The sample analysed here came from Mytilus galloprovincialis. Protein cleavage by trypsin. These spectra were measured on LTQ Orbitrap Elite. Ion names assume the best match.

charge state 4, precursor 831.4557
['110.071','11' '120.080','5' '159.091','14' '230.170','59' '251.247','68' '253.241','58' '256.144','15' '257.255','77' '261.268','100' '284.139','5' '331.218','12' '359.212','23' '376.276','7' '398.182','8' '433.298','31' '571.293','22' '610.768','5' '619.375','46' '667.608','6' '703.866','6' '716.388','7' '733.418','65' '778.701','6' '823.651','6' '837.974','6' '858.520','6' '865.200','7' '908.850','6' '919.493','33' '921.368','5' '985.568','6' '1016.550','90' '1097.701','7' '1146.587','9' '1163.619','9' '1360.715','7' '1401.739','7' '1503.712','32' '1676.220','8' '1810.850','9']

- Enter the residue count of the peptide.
  20 residues.

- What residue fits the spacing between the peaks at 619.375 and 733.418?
  The two peaks differ by 114.043; this matches asparagine (N), residue mass 114.043.

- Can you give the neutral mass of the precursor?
  Neutral mass: 3321.794 Da; formula: (m/z − 1.00728) × 4.

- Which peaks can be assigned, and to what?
  y_1 376.276 | y_2 433.298 | y_3 619.375 | y_4 733.418 | y_5 919.493 | y_6 1016.550 | y_7 1163.619 | b_1 359.212 | b_3 571.293 | b_5 985.568 | b_8 1360.715 | y_4-NH3 716.388 | y_7-NH3 1146.587 | a_1 331.218 | internal PW-CO 256.144 | internal PW 284.139 | internal PWN 398.182 | imm F 120.080 | imm W 159.091 | tag ion 230.170

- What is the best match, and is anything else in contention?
  (tmt)-EPDGK(tmt)PYDK(tmt)NQSLFPWNWGK(tmt) (confidence 0.99)

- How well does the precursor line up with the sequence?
  Calculated m/z: 831.4562; error: -0.6 ppm.

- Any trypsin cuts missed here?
  missed=1; after K9.